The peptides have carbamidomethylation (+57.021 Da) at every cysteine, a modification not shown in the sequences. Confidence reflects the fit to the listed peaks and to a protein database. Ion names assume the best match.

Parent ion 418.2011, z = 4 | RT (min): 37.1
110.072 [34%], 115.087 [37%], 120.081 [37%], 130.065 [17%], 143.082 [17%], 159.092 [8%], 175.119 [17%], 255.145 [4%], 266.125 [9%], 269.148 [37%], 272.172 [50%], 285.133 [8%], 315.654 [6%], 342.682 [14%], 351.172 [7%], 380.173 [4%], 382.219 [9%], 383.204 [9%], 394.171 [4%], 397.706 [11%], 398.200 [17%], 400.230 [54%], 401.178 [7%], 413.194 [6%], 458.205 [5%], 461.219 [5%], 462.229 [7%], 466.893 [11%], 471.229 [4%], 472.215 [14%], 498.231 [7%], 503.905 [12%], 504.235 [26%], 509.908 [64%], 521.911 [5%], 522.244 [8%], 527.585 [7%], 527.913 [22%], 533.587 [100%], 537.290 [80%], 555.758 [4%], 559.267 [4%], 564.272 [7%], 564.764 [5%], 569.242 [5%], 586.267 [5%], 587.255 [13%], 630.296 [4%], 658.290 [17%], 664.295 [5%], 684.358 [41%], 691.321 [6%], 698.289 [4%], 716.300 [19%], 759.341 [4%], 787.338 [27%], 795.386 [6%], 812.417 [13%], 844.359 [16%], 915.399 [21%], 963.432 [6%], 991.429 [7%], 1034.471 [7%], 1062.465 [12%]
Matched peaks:
y1: 175.119
y2: 272.172
y3: 400.230
y4: 537.290
y4^2: 269.148
y5: 684.358
y5^2: 342.682
y6: 812.417
y7^2: 471.229
y8^2: 564.272
y10^3: 466.893
y11^3: 509.908
y12^3: 533.587
b2: 143.082
y2-NH3: 255.145
y3-H2O: 382.219
y3-NH3: 383.204
y6-NH3: 795.386
y6-NH3^2: 398.200
y7-H2O^2: 462.229
y8-NH3^2: 555.758
y10-NH3^2: 691.321
a2: 115.087
HQ internal: 266.125
FH internal: 285.133
ERD internal: 401.178
QFH internal: 413.194
AERD internal: 472.215
ERDW internal: 587.255
H immonium: 110.072
F immonium: 120.081
W immonium: 159.092
Putative IDs: {"AAERDWEQFHQPR": "very high"}
Modifications: none
Molecular formula: C73H104N24O22
Calculated mass: 1668.7757 Da
Precursor error: -0.2 ppm
Matched intensity: 70%
Bonds covered: 11 of 12
Protein: dCTP pyrophosphatase 1 (DCTPP1, Q9H773)
Organism: Homo sapiens
Residues the ladder does not order: R4-D5

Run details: Organism(s): Homo sapiens. Fragment ions were generated by HCD.